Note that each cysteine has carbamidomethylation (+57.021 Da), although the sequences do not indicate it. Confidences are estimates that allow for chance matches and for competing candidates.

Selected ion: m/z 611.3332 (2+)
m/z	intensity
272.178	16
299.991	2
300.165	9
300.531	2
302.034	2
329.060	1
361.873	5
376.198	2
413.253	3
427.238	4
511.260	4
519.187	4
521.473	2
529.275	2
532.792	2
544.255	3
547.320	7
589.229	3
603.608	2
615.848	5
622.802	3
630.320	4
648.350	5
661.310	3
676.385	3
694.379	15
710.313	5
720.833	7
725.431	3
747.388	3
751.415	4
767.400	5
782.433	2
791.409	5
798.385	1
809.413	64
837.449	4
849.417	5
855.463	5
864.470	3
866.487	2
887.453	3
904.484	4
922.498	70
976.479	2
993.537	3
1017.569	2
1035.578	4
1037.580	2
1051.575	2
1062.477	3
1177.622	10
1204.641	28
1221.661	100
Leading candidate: WLLDFASK(hib)R
Confidence in the match: highly likely
Chemical formula: C58H88N14O15; Theoretical neutral mass: 1220.6554 Da; Explained intensity: 65%; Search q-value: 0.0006; Order not fixed by the main ion series: A6-R9
Fragment annotation: {"272.178": "a2", "300.165": "b2", "413.253": "b3", "547.320": "y4", "676.385": "y5-H2O", "694.379": "y5", "791.409": "y6-H2O", "809.413": "y6", "904.484": "y7-H2O", "922.498": "y7", "1017.569": "y8-H2O", "1035.578": "y8", "1221.661": "precursor"}

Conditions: The sample analysed here came from Mus musculus. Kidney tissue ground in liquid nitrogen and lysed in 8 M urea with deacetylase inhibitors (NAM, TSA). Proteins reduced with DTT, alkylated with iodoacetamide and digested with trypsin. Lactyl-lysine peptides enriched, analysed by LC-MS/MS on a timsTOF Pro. Conditions of this sample: material: kidney. Digestion enzyme: trypsin. Instrument | timsTOF Pro. Fragments with a clear isotope pattern were recalculated as singly charged ions.